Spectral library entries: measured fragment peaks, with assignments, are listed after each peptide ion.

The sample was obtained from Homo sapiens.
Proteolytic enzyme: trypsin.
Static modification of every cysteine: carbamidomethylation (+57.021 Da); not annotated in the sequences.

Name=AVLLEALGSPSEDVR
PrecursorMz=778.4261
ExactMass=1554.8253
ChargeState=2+
mass;Abundance;label
235.146;36;
274.189;92;y2
284.198;154;b3
314.173;67;LEA internal
315.114;93;
333.126;43;
356.217;48;LLE internal
369.292;76;
371.202;31;y3-H2O
389.216;41;y3
397.282;66;b4
408.272;33;
413.240;69;
427.259;133;LLEA internal
439.253;62;
455.250;53;
467.269;32;
468.318;64;
478.296;31;
484.276;52;
498.288;35;
498.332;84;a5
499.344;35;
512.351;40;
526.326;219;b5
531.675;33;
540.344;42;
552.347;44;
569.367;214;a6
577.311;30;
581.403;95;
597.360;532;b6
599.375;48;
611.183;38;
611.381;82;
636.828;51;y12++
645.332;34;
654.384;173;
665.426;30;
678.837;115;
679.355;31;
683.456;43;
693.369;68;y13++
702.343;650;y6
702.373;41;
710.449;166;b7
729.354;30;
739.026;34;
740.475;33;
741.411;71;
767.470;64;b8
769.414;55;prec-H2O++
770.410;107;
789.375;284;y7
828.387;34;y8-H2O
846.398;1000;y8
854.491;33;b9
880.753;32;
914.413;33;
959.482;487;y9
1030.517;188;y10
1159.557;287;y11
1239.569;41;
1273.651;85;
Conf.: 99%